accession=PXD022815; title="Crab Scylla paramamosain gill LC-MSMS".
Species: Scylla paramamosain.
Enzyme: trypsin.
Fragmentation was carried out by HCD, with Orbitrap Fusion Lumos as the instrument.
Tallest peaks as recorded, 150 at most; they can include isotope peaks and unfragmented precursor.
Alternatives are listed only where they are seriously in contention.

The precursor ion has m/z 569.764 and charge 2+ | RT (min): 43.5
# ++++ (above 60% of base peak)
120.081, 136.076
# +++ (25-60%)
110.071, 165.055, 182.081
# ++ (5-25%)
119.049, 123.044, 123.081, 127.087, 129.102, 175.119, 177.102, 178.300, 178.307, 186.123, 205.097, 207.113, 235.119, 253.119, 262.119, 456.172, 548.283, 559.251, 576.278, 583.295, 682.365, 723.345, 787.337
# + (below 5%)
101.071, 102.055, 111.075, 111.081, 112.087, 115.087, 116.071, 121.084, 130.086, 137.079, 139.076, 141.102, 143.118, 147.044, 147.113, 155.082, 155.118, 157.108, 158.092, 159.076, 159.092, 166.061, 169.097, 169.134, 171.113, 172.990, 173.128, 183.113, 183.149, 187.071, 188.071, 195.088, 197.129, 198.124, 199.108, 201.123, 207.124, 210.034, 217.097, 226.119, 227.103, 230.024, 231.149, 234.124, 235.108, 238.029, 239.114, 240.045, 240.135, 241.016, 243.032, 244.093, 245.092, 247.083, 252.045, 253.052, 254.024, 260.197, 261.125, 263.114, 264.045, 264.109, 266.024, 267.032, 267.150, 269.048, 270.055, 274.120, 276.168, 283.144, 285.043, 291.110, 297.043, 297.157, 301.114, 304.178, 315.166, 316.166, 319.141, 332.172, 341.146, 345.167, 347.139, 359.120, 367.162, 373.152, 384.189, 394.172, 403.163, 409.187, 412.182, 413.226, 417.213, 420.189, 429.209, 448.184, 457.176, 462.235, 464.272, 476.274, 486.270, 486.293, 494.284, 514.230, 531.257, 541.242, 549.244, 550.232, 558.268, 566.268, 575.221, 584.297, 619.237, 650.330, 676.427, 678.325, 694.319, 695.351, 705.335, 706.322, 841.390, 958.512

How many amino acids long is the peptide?
It contains 9 residues.

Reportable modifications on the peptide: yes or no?
No, none.

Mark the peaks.
182.081 y1 +Y, 253.119 y2 +A, 186.123 b2 +KG, 315.166 b3 +E, 429.209 b4 +N, 576.278 b5 +F, 723.345 b6 +F, 235.108 y2-H2O, 169.097 b2-NH3, 297.157 b3-H2O, 412.182 b4-NH3, 558.268 b5-H2O, 559.251 b5-NH3, 705.335 b6-H2O, 706.322 b6-NH3, 548.283 a5, 695.351 a6, 159.076 GE-CO internal, 187.071 GE internal, 234.124 NF-CO internal, 244.093 EN internal, 262.119 NF internal, 301.114 GEN internal, 409.187 NFF internal, 448.184 GENF internal, 102.055 E immonium, 120.081 F immonium, 136.076 Y immonium, 121.084 F immonium 13C, 137.079 Y immonium 13C, 316.166 b3 13C

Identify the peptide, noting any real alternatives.
1. KGENFFYAY: confident

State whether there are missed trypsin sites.
1 missed: after K1.

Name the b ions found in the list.
b2, b3, b4, b5 and b6.

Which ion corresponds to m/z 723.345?
Ion: b6. m/z: 723.345. Corresponds to the first 6 residues (KGENFF), charge 1+.